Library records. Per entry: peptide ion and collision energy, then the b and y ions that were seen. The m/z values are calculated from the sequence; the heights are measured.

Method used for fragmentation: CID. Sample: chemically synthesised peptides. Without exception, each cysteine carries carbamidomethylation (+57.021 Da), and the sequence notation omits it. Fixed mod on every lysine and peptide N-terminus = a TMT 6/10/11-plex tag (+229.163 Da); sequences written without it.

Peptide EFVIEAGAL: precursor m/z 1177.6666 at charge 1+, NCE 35
359.213/4 = b1;
506.281/16 = b2;
605.350/37 = b3;
718.434/37 = b4;
819.461/5 = y8;
847.476/70 = b5;
918.513/72 = b6;
975.535/56 = b7;
1046.572/100 = b8

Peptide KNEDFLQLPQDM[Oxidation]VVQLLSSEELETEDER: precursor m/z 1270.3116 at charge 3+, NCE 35
415.760/4 = b3 2+;
419.188/4 = y3;
473.274/26 = b4 2+;
546.808/13 = b5 2+;
548.231/6 = y4;
575.249/2 = y9 2+;
587.428/7 = b1;
603.350/7 = b6 2+;
618.765/1 = y10 2+;
649.279/18 = y5;
667.379/54 = b7 2+;
701.471/4 = b2;
723.922/47 = b8 2+;
772.448/5 = b9 2+;
775.365/2 = y13 2+;
778.321/16 = y6;
830.514/8 = b3;
836.477/3 = b10 2+;
839.394/1 = y14 2+;
888.929/2 = y15 2+;
891.405/20 = y7;
893.991/53 = b11 2+;
938.463/2 = y16 2+;
945.541/22 = b4;
967.508/30 = b12 2+;
1017.043/44 = b13 2+;
1020.448/23 = y8;
1066.577/29 = b14 2+;
1069.494/3 = y18 2+;
1092.609/7 = b5;
1130.606/63 = b15 2+;
1133.523/9 = y19 2+;
1149.491/31 = y9;
1182.050/63 = y20 2+;
1187.148/93 = b16 2+;
1205.693/21 = b6;
1236.523/45 = y10;
1238.592/60 = y21 2+;
1243.690/76 = b17 2+;
1287.206/11 = b18 2+;
1302.621/2 = y22 2+;
1323.555/86 = y11;
1330.722/5 = b19 2+;
1333.752/37 = b7;
1359.163/3 = y23 2+;
1395.243/11 = b20 2+;
1432.697/3 = y24 2+;
1436.639/52 = y12;
1446.836/100 = b8;
1459.765/32 = b21 2+;
1516.307/13 = b22 2+;
1543.888/2 = b9;
1549.723/42 = y13;
1580.828/34 = b23 2+;
1611.753/3 = y27 2+;
1631.352/12 = b24 2+;
1671.947/4 = b10;
1677.781/30 = y14;
1695.873/13 = b25 2+;
1753.387/42 = b26 2+;
1776.850/21 = y15;
1786.974/11 = b11;
1817.908/9 = b27 2+;
1875.918/4 = y16;
1934.009/1 = b12

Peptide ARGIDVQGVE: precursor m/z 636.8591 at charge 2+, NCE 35
247.129/2 = y2;
301.207/2 = b1;
304.150/1 = y3;
371.724/48 = b5 2+;
421.258/6 = b6 2+;
432.209/2 = y4;
457.308/5 = b2;
485.288/28 = b7 2+;
486.759/4 = y9 2+;
513.798/40 = b8 2+;
514.330/38 = b3;
531.277/6 = y5;
563.333/100 = b9 2+;
627.414/4 = b4;
742.441/26 = b5;
816.410/2 = y8;
841.509/7 = b6;
969.568/8 = b7;
972.511/2 = y9;
1026.589/8 = b8;
1125.658/2 = b9

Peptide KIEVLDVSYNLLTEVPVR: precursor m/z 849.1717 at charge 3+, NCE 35
371.240/17 = y3;
415.281/12 = b3 2+;
463.787/2 = y8 2+;
464.815/10 = b4 2+;
470.309/19 = y4;
521.357/10 = b5 2+;
578.871/100 = b6 2+;
587.428/3 = b1;
599.351/12 = y5;
602.340/3 = y10 2+;
628.405/23 = b7 2+;
645.856/4 = y11 2+;
671.921/35 = b8 2+;
695.390/2 = y12 2+;
700.399/38 = y6;
752.904/3 = y13 2+;
753.453/8 = b9 2+;
809.446/1 = y14 2+;
810.474/36 = b10 2+;
813.483/39 = y7;
829.555/12 = b3;
858.980/2 = y15 2+;
867.016/37 = b11 2+;
923.501/41 = y16 2+;
926.567/13 = y8;
928.623/4 = b4;
974.082/13 = b13 2+;
980.044/1 = y17 2+;
1038.603/27 = b14 2+;
1040.610/22 = y9;
1041.707/11 = b5;
1088.137/44 = b15 2+;
1156.734/7 = b6;
1186.198/7 = b17 2+;
1203.673/11 = y10;
1255.803/7 = b7;
1290.705/14 = y11;
1342.835/3 = b8;
1389.774/10 = y12;
1504.801/4 = y13;
1505.898/4 = b9;
1617.885/2 = y14;
1716.953/1 = y15

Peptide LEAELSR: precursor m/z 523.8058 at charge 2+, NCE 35
175.119/15 = y1;
262.151/2 = y2;
343.254/1 = b1;
375.235/59 = y3;
472.297/37 = b2;
504.278/3 = y4;
543.334/14 = b3;
575.315/37 = y5;
672.377/100 = b4;
704.357/25 = y6;
785.461/39 = b5;
872.493/30 = b6

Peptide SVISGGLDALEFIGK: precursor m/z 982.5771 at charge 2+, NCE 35
317.202/12 = b1;
376.276/11 = y1;
416.271/29 = b2;
433.297/29 = y2;
529.355/27 = b3;
546.381/16 = y3;
616.387/23 = b4;
617.866/3 = y9 2+;
673.408/8 = b5;
674.887/3 = y11 2+;
693.450/37 = y4;
718.403/2 = y12 2+;
730.430/16 = b6;
774.945/2 = y13 2+;
822.492/26 = y5;
843.514/19 = b7;
935.576/15 = y6;
958.541/100 = b8;
1006.613/82 = y7;
1029.578/19 = b9;
1121.640/20 = y8;
1142.662/22 = b10;
1234.724/9 = y9;
1271.704/38 = b11;
1291.746/15 = y10;
1348.767/43 = y11;
1418.773/26 = b12;
1435.799/44 = y12;
1531.857/26 = b13;
1548.883/24 = y13;
1588.878/10 = b14;
1647.952/6 = y14

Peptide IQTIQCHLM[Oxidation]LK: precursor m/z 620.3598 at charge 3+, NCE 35
343.254/10 = b1;
375.243/5 = y4 2+;
376.276/33 = y1;
443.773/14 = y5 2+;
471.313/5 = b2;
489.360/43 = y2;
523.788/5 = y6 2+;
555.800/71 = b7 2+;
572.361/100 = b3;
587.817/52 = y7 2+;
636.395/38 = y3;
685.445/90 = b4;
742.402/14 = b10 2+;
749.479/33 = y4;
758.912/5 = y10 2+;
813.503/38 = b5;
886.538/5 = y5;
973.534/43 = b6;
1110.593/5 = b7

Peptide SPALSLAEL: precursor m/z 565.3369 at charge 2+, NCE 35
261.145/24 = y2;
317.202/12 = b1;
332.182/12 = y3;
445.266/12 = y4;
485.292/12 = b3;
532.298/18 = y5;
598.376/41 = b4;
685.408/29 = b5;
798.492/76 = b6;
869.529/100 = b7;
998.572/18 = b8